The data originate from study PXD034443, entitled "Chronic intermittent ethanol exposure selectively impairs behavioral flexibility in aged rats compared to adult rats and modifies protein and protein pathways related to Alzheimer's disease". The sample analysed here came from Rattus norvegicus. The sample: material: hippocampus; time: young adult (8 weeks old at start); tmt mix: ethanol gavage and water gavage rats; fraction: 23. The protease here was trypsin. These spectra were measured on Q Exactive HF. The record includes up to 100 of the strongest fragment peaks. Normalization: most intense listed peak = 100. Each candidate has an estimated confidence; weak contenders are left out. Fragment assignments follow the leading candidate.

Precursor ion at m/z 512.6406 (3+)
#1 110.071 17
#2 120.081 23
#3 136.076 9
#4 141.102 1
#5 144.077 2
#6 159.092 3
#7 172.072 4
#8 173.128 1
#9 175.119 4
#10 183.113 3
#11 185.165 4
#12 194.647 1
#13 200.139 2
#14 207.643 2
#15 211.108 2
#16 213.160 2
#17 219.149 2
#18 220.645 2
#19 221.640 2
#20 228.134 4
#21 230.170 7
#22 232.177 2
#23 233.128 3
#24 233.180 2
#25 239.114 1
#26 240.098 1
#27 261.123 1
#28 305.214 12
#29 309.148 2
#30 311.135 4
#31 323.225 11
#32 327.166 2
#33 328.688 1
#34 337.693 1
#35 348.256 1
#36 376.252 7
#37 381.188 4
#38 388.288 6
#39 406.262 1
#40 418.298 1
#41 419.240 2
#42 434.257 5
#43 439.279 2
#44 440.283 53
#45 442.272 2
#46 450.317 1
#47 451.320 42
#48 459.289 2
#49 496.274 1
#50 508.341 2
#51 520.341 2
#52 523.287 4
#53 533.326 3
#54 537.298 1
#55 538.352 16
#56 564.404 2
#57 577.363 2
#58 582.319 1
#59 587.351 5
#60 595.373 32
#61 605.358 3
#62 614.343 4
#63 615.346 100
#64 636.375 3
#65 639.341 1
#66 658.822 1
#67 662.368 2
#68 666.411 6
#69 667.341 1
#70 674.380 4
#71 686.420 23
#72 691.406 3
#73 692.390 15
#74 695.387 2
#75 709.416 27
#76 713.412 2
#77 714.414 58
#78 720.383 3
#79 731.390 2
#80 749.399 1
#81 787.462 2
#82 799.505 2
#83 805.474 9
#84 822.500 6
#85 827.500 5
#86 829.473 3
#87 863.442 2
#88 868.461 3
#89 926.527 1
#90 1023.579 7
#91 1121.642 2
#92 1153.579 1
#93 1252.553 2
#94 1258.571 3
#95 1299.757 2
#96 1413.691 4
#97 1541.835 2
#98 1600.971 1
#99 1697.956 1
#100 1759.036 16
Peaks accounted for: 451.320: y1, 538.352: y2, 595.373: y3, 709.416: y4, 822.500: y5, 615.346: b2, 714.414: b3, 827.500: b4, 520.341: y2-H2O, 577.363: y3-H2O, 691.406: y4-H2O, 692.390: y4-NH3, 805.474: y5-NH3, 440.283: a1, 587.351: a2, 686.420: a3, 799.505: a4, 144.077: int. NG-CO, 172.072: int. NG, 185.165: int. VL-CO, 200.139: int. LN-CO, 213.160: int. VL, 228.134: int. LN, 120.081: imm F, 136.076: imm Y, 305.214: intact tag
Proposed sequence: (+304.21)-YFVLNGSK(+304.21) (0.99)
Modifications: a TMTpro tag on the N-terminus and a TMTpro tag on K8; Bond coverage: 6 of 7; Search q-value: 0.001; Source protein: Complex I assembly factor ACAD9, mitochondrial (Acad9, B1WC61); Protein positions: 208-215; Taxon: Rattus norvegicus; Stretches of unproven order: Y1-F2